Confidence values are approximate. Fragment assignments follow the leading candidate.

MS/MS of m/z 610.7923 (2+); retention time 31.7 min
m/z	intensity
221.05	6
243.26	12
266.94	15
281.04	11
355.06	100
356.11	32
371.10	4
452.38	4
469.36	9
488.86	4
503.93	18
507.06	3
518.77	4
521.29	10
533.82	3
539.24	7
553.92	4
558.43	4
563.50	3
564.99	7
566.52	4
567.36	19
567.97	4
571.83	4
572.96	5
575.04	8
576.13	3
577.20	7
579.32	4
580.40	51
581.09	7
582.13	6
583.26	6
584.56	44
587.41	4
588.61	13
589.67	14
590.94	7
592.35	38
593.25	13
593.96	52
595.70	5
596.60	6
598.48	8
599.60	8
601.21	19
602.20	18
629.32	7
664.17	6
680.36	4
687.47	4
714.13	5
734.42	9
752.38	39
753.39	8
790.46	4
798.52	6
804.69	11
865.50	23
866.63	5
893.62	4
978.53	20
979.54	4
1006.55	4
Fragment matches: b2 (243.26) | b4-NH3 (452.38) | b4 (469.36) | y9++ (553.92) | y5 (592.35) | y5 isotope (593.25) | b5 (629.32) | y6-H2O (734.42) | y6 (752.38) | y6 isotope (753.39) | y7 (865.50) | y7 isotope (866.63) | y8 (978.53) | y8 isotope (979.54)
Peptide call: [+57.0215]-GQLLC[+57.0215]PTC[+57.0215]SK
Assignment confidence: moderate
Lower-ranked matches: -

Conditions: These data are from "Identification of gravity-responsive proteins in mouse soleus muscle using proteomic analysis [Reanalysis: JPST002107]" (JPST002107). The material is from Mus musculus. Conditions of this sample: strain: C57BL/6J; material: soleus muscle; treatment: hypergravity. Digestion was done with trypsin. Instrument: LTQ Orbitrap Elite. Fragment m/z values are accurate only to about 0.5.